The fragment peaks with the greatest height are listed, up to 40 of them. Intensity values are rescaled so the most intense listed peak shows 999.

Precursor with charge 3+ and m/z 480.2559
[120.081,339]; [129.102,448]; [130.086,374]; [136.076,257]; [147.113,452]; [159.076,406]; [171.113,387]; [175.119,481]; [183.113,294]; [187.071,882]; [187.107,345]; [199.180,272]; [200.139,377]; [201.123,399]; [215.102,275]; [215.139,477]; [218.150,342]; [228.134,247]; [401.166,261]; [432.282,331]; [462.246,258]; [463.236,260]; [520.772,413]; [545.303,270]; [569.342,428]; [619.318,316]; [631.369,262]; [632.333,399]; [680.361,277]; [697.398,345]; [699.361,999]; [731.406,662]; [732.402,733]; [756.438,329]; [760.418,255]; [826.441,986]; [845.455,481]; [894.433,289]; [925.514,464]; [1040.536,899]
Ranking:
#1 IGEVDVEQHTLAK - firm
PTMs: none | Calculated monoisotopic mass: 1437.7464 Da | Precursor mass error: -0.3 ppm | Share of listed intensity explained: 41% | Bond coverage: 9 of 12 | Organism: Homo sapiens | Observed mass: 1437.746 Da | Order not fixed by the main ion series: I1-G2, E3-V4, T10-L11
Labelled peaks: y_1-H2O = 129.102; y_1-NH3 = 130.086; y_1 = 147.113; b_2 = 171.113; y_2-H2O = 200.139; y_2-NH3 = 201.123; y_2 = 218.150; int. GEVD = 401.166; y_4 = 432.282; y_9²⁺ = 520.772; y_5 = 569.342; y_6 = 697.398; y_7 = 826.441; y_8 = 925.514; y_9 = 1040.536

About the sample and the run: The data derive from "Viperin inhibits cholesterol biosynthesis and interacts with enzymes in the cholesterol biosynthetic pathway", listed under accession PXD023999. The sample originates from Homo sapiens. Sample details: strain: HEK293T; material: cells; genotype: 3x-FLAG empty vector; treatment: anti-FLAG pull-down; extract: anti-FLAG immunoprecipitation. The proteins were cleaved with trypsin. Note that the data were acquired on Orbitrap Fusion with HCD fragmentation.